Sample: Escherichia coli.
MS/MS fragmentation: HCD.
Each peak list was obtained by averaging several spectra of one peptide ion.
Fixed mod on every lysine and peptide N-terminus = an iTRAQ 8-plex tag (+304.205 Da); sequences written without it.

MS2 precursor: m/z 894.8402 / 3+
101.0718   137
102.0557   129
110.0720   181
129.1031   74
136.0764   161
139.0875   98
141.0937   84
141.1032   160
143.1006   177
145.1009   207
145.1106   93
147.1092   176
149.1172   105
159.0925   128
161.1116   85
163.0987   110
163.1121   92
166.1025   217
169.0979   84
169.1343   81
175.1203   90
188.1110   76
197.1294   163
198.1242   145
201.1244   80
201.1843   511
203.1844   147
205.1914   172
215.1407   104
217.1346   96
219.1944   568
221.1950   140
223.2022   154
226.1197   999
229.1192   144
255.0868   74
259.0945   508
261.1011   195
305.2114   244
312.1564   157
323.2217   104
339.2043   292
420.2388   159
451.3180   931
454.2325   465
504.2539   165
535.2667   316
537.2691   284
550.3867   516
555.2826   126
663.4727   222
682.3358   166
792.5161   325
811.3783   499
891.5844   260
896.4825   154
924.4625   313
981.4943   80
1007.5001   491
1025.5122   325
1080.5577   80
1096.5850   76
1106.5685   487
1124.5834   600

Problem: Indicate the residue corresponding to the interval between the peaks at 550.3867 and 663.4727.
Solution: A gap of 113.0860 fits leucine or isoleucine (L/I), residue mass 113.0841.

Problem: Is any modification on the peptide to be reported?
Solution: No reportable modification.

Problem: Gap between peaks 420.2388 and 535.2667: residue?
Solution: For a gap of 115.0279, the match is aspartate (D), with residue mass 115.0269.

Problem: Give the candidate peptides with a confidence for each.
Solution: DDFEITVPQIDTLVEIVK, 99%

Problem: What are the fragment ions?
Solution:
451.32 → y1
1124.58 → b7
550.39 → y2
811.38 → b4
1007.50 → b6-H2O
1106.57 → b7-H2O
454.23 → int. PQID
1025.51 → b6
792.52 → y4
535.27 → b2
924.46 → b5
339.20 → int. PQI
891.58 → y5
305.21 → whole tag
663.47 → y3
682.34 → b3
420.24 → b1
101.07 → immonium Q
102.06 → immonium E
555.28 → int. PQIDT
1096.59 → a7

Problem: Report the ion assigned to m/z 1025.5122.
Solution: What appears at m/z 1025.5122 is b6, namely the first 6 residues (DDFEIT), charge 1+.

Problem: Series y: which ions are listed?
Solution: y1, y2, y3, y4 and y5.

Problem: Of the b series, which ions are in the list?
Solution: b1, b2, b3, b4, b5, b6 and b7.